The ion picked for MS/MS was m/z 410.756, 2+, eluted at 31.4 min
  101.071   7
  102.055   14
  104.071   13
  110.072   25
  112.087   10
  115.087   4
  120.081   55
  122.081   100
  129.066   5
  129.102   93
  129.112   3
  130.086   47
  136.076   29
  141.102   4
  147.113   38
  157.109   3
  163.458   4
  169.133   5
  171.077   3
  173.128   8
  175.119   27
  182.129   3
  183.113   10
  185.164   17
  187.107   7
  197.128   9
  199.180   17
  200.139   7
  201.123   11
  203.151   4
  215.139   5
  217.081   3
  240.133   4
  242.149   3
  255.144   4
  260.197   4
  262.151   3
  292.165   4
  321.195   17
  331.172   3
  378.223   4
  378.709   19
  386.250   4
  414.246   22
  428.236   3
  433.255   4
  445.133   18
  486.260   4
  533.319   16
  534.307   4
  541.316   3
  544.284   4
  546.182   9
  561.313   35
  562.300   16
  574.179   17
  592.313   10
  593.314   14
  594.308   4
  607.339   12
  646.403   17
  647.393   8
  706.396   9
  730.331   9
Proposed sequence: RASVFIK - low
Measured neutral mass: 819.497 Da
Assigned peaks: 112.087 -> imm(R-17); 120.081 -> imm(F); 129.102 -> y1-18; 129.112 -> a1; 130.086 -> y1-17; 147.113 -> y1; 260.197 -> y2; 386.250 -> a4; 414.246 -> b4; 533.319 -> a5; 544.284 -> b5-17; 561.313 -> b5; 646.403 -> y6-18

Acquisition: The sample analysed here came from Sus scrofa domesticus. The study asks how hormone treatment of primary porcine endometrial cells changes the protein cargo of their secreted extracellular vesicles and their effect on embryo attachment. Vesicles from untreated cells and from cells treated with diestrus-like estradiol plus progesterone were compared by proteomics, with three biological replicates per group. The sample: strain: primary endometrial cells; material: extracellular vesicles from cell culture medium; medium: DMEM without fetal bovine serum. The protein sample was treated with trypsin for digestion. The mass spectrometer used for acquisition was Q Exactive.